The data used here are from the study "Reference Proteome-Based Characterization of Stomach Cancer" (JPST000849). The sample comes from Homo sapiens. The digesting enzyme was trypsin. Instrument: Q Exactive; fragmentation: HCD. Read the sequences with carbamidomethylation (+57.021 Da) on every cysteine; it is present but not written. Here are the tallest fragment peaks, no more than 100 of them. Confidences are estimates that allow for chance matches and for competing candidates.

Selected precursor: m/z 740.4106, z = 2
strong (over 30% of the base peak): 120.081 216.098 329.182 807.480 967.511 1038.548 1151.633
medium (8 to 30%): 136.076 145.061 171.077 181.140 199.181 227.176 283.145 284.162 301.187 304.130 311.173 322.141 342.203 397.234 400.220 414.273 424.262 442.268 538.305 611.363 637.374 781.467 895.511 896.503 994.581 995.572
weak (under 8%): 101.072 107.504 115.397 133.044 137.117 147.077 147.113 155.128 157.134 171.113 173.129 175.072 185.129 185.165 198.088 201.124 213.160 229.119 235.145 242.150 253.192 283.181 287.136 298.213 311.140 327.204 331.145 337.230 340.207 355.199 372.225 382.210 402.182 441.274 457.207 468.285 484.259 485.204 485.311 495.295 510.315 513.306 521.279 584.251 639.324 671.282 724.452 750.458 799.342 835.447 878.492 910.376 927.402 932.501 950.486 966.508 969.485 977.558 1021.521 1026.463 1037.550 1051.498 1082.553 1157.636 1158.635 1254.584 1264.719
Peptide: SGALLACGIVNSGVR(+6.02)
Conf.: secure
Modifications: a heavy SILAC label on R15
Formula: C55[13C]6H108N20O20S
Precursor error: +6.5 ppm
Share of listed intensity explained: 58%
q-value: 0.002
Species: Homo sapiens
Measured neutral mass: 1478.807 Da
Order taken from the database: S1-G2, G13-V14
Peak annotations:
133.044	imm C(cam)
145.061	b2
157.134	internal AL-CO
171.113	internal GI
181.140	y1
185.129	internal AL
185.165	internal IV-CO
198.088	b3-H2O
199.181	internal LL-CO
213.160	internal IV
216.098	b3
227.176	internal LL
242.150	internal GAL
298.213	internal ALL
301.187	a4
311.173	b4-H2O
327.204	internal IVN
329.182	b4
331.145	internal CGI
337.230	y3
402.182	internal LACG
414.273	a5
424.262	y4
442.268	b5
484.259	y9²⁺
485.311	a6
495.295	b6-H2O
513.306	b6
521.279	y5-NH3
538.305	y5
637.374	y6
750.458	y7
807.480	y8
950.486	y9-NH3
967.511	y9
1021.521	y10-NH3
1038.548	y10
1151.633	y11
1264.719	y12